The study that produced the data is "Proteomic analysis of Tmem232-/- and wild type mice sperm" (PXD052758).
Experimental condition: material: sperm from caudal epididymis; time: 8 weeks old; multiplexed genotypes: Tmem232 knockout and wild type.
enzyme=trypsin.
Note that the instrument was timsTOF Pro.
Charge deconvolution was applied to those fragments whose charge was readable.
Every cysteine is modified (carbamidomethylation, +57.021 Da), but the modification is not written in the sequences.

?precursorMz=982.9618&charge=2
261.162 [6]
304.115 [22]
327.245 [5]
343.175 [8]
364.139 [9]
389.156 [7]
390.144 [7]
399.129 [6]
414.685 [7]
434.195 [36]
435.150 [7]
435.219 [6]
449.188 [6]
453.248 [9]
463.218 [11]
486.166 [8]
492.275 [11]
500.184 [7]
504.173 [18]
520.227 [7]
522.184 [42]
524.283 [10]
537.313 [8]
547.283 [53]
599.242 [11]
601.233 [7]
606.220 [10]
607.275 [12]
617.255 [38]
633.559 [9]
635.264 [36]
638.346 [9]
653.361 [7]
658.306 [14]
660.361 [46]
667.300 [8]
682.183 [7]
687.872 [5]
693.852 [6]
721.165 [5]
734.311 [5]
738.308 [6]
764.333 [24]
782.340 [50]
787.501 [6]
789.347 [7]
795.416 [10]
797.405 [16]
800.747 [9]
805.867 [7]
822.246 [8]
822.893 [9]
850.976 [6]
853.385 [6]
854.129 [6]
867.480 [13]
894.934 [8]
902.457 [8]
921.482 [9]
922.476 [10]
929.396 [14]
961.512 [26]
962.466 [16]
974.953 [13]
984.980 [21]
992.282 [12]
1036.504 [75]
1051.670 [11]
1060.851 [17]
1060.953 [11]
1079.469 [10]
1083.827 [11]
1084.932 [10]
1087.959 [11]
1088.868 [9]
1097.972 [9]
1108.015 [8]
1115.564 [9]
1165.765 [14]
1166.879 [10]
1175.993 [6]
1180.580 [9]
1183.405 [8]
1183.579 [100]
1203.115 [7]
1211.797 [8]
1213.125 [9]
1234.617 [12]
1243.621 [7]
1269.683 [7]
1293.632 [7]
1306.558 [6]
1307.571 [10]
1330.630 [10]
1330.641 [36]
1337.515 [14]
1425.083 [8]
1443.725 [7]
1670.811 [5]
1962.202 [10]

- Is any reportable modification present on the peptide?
  Negative.

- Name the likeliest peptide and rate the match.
  SMTSDIFFDNFIISGDR
Confidence in the match: 0.99
Not ruled out: none in contention

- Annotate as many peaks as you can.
  304.115 (int(TSD)) | 389.156 (b4-H2O) | 434.195 (y4) | 463.218 (int(SDIF)) | 504.173 (b5-H2O) | 522.184 (b5) | 547.283 (y5) | 607.275 (a6) | 617.255 (b6-H2O) | 635.264 (b6) | 660.361 (y6) | 764.333 (b7-H2O) | 782.340 (b7) | 921.482 (y8) | 929.396 (b8) | 1036.504 (y9) | 1183.579 (y10) | 1330.641 (y11) | 1443.725 (y12)

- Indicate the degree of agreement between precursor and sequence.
  The calculated m/z is 982.9566, so the error is +5.3 ppm.

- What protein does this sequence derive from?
  Calnexin (Canx, P35564), residues 429 to 445.